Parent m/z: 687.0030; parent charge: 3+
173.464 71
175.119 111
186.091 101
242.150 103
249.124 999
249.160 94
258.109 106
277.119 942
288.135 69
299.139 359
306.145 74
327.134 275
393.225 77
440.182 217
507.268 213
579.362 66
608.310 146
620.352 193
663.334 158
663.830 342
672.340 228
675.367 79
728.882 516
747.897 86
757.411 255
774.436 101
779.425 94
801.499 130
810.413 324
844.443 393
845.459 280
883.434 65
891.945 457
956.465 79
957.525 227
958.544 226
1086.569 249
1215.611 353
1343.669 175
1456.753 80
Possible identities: {"FEYYLQEELSHLNAFR": 0.99}
Chemical formula: C96H135N23O28 | Calculated monoisotopic mass: 2057.9847 Da | Precursor error: +1.2 ppm | Cleavages seen: 14 of 15 | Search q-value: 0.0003 | Precursor neutral mass: 2057.987 Da | Residues the ladder does not order: A14-F15
Ion assignments: 175.119 = y1 +R; 393.225 = y3 +AF; 507.268 = y4 +N; 620.352 = y5 +L; 757.411 = y6 +H; 844.443 = y7 +S; 957.525 = y8 +L; 1086.569 = y9 +E; 1215.611 = y10 +E; 608.310 = y10 2+; 1343.669 = y11 +Q; 672.340 = y11 2+; 1456.753 = y12 +L; 728.882 = y12 2+; 810.413 = y13 2+ +Y; 891.945 = y14 2+ +Y; 956.465 = y15 2+ +E; 277.119 = b2 +FE; 440.182 = b3 +Y; 663.334 = y11-H2O 2+; 663.830 = y11-NH3 2+; 883.434 = y14-NH3 2+; 249.124 = a2; 242.150 = int LQ; 258.109 = int QE; 299.139 = int YY-CO; 327.134 = int YY

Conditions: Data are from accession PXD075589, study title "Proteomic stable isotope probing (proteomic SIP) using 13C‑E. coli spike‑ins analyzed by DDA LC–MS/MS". Benchmarking of proteomic stable isotope probing: peptides from E. coli grown with defined 13C enrichment (2%, 5%, 50%) were spiked into mouse fecal microbiome peptides at 10:1 or 100:1 ratios, in triplicate. The aim was to assess detection and atom% quantification of labeled peptides in a complex community background. Sample details: organism: mouse gut microbiome with Escherichia coli spike-in; material: feces peptides spiked with E. coli peptides; treatment: 13C-labeled E. coli peptide spike-in; dose: 2 atom% 13C. The proteins had been digested by trypsin. Tandem mass spectra were obtained on Orbitrap Fusion by means of HCD fragmentation.